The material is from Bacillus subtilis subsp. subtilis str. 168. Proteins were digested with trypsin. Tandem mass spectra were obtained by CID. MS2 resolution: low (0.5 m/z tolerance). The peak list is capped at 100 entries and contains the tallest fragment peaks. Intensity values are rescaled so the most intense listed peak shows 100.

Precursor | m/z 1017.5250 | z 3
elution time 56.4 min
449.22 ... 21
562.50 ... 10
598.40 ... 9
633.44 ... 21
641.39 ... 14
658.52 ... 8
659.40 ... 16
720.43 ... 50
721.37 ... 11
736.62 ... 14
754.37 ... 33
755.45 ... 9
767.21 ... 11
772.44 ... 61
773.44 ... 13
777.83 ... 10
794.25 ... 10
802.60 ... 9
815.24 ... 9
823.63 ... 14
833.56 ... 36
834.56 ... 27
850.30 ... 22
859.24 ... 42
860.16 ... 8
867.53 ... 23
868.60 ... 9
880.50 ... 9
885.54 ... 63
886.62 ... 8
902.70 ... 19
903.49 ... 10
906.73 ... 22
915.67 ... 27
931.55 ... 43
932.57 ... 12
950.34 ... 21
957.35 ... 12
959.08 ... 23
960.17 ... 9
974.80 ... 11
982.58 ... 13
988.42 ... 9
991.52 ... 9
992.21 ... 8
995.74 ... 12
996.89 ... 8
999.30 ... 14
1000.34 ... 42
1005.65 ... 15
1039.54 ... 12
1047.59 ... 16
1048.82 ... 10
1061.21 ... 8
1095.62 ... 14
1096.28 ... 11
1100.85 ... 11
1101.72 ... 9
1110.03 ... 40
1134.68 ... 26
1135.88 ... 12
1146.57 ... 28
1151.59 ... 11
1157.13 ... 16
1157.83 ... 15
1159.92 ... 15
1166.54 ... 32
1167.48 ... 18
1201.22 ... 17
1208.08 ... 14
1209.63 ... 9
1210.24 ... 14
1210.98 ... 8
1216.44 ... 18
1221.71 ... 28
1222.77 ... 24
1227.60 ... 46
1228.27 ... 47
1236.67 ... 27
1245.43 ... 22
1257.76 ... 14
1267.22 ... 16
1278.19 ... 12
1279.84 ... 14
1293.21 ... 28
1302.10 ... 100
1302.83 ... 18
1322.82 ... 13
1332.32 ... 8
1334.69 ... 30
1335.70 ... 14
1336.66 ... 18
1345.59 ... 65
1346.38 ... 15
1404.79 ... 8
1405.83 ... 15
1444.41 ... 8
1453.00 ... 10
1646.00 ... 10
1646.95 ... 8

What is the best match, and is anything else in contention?
1. EIYLTIQEENNRAAALSSDVISALSSQK, probability 99%

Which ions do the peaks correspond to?
449.22 is y4; 562.50 is y5; 633.44 is y6; 720.43 is y7; 721.37 is y7 isotope; 823.63 is b14++; 833.56 is y8; 859.24 is b15++; 906.73 is b16-H2O++; 932.57 is y9; 959.08 is b17++; 1047.59 is y10; 1095.62 is y21++; 1110.03 is b20++; 1134.68 is y11; 1135.88 is y11 isotope; 1159.92 is y22++; 1166.54 is b21++; 1209.63 is b22++; 1216.44 is y23++; 1221.71 is y12; 1222.77 is y12 isotope; 1245.43 is b23++; 1302.10 is b24++; 1334.69 is y13; 1335.70 is y13 isotope; 1345.59 is b25++; 1404.79 is y26++; 1405.83 is y14